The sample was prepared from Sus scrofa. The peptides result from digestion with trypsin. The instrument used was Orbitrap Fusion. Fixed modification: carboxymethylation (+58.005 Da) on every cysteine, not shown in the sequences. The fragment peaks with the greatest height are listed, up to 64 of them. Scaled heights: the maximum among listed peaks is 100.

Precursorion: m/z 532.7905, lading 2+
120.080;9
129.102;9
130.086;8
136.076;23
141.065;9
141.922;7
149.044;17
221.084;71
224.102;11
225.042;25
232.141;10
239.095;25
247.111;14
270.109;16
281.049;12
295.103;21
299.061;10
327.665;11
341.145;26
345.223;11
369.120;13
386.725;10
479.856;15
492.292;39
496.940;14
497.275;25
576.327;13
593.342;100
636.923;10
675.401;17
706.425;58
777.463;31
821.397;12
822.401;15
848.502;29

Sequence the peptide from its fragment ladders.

Precursor m/z 532.7905, charge 2+, neutral mass 1063.566 Da.

From the C-terminus, the y series, with water plus one proton (19.018) as its origin:
y2 232.141: +213.123 = a gap that could be G + R, or N + V
y3 345.223: +113.082 = L/I
y4 492.292: +147.069 = F
y5 593.342: +101.050 = T
y6 706.425: +113.083 = L/I
y7 777.463: +71.038 = A
y8 848.502: +71.039 = A
Gap between the last y ion and the whole peptide (MH+): 216.07 = a gap that could be D + T, or E + S

Sequence with mass gaps: [216.07]AALTFL[213.123]. Leu and Ile weigh the same, so both are written L.

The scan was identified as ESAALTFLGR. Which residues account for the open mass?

ES weighs 216.075, for the gap of 216.07.
GR weighs 213.123, for the gap of 213.123.
Its calculated mass is 1063.566 Da, and the precursor gives 1063.566.

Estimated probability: 99%
Peak labels: y2 (232.14); y3 (345.22); y4 (492.29); y5 (593.34); y6 (706.43); y7 (777.46); y8 (848.50); b3-H2O (270.11); b4-H2O (341.15); F immonium (120.08)